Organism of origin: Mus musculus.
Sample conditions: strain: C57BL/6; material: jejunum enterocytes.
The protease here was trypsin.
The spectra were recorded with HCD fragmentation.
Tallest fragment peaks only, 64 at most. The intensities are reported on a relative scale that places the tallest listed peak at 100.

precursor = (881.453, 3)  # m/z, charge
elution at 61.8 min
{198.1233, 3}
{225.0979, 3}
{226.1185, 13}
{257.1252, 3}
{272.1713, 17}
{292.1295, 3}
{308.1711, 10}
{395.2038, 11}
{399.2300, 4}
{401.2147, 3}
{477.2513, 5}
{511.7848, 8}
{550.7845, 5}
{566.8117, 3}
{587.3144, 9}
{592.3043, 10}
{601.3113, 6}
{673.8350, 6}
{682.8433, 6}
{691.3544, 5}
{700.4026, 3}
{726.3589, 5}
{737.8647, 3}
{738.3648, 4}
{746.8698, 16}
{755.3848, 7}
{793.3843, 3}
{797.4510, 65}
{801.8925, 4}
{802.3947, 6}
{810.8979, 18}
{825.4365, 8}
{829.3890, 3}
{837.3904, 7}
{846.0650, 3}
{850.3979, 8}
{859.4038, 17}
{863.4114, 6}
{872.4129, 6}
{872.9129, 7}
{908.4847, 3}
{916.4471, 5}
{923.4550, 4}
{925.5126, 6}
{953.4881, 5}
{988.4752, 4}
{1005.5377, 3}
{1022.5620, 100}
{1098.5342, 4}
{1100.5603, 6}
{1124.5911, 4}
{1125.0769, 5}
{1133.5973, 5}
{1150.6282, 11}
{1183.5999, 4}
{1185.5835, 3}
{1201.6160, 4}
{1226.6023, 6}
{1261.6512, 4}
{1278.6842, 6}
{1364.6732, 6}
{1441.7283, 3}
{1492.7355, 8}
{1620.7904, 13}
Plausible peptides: {"LGHSPPHVQFTYQQPQPLSVEPR": "99%"}
Molecular formula: C120H180N34O34
Calculated monoisotopic mass: 2641.3401 Da
Bonds covered: 15 of 22
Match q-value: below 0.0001
From protein: Plexin-B2 (Plxnb2, B2RXS4)
Protein positions: 884-906
Precursor neutral mass: 2641.337 Da
Order taken from the database: L1-H3, P5-V8, S19-V20, P22-R23
Fragment annotation: internal QP-CO (198.1233) | internal HS (225.0979) | internal QP (226.1185) | internal QQ (257.1252) | y2 (272.1713) | internal YQ (292.1295) | b3 (308.1711) | b4 (395.2038) | y7^2+ (399.2300) | y3 (401.2147) | b9^2+ (477.2513) | y9^2+ (511.7848) | b10^2+ (550.7845) | y10-H2O^2+ (566.8117) | y5 (587.3144) | b11-H2O^2+ (592.3043) | b11^2+ (601.3113) | b12-H2O^2+ (673.8350) | b12^2+ (682.8433) | y6 (700.4026) | b13-H2O^2+ (737.8647) | b13-NH3^2+ (738.3648) | b13^2+ (746.8698) | y7 (797.4510) | b14-H2O^2+ (801.8925) | b14-NH3^2+ (802.3947) | b14^2+ (810.8979) | b8 (825.4365) | y8-NH3 (908.4847) | b16^2+ (923.4550) | y8 (925.5126) | b9 (953.4881) | y9-NH3 (1005.5377) | y9 (1022.5620) | b10 (1100.5603) | y10-NH3 (1133.5973) | y10 (1150.6282) | b11-H2O (1183.5999) | b11 (1201.6160) | y11-NH3 (1261.6512) | y11 (1278.6842) | b12 (1364.6732) | y12 (1441.7283) | b13 (1492.7355) | b14 (1620.7904)